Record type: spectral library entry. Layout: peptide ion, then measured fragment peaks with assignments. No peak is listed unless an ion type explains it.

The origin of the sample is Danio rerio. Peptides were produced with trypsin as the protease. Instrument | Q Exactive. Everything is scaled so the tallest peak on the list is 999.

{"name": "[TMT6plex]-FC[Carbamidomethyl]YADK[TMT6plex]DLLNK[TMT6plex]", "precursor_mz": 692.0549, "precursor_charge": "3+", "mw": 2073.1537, "mz": [120.08, 133.04, 136.08, 230.17, 349.24, 376.28, 377.24, 473.29, 490.32, 509.27, 537.27, 586.38, 594.89, 603.40, 672.34, 679.84, 699.46, 700.33, 716.49, 736.38, 769.45, 771.37, 813.50, 831.51, 849.46, 886.40, 1358.68], "RelativeIntensity": [21, 23, 52, 999, 109, 255, 117, 88, 155, 69, 111, 20, 83, 104, 62, 145, 16, 66, 143, 16, 16, 55, 19, 77, 20, 194, 33], "annotation": ["Imm-F", "Imm-C(cam)", "Imm-Y", "intact tag", "a1", "y1", "b1", "y2-17", "y2", "a2", "b2", "y3-17", "y6^2", "y3", "a3", "b7^2", "y4-17", "b3", "y4", "b8^2", "y9^2", "b4", "y5-18", "y5", "y10^2", "b5", "b7"]}
How sure: secure, 99%

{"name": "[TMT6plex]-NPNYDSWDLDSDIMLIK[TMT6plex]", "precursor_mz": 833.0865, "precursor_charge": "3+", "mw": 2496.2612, "mz": [159.09, 230.17, 344.21, 376.28, 489.36, 555.31, 602.44, 733.48, 920.43, 1221.54], "RelativeIntensity": [527, 534, 850, 999, 961, 163, 196, 676, 641, 264], "annotation": ["Imm-W", "intact tag", "b1", "y1", "y2", "b3", "y3", "y4", "b6", "b8"]}
How sure: secure, 99%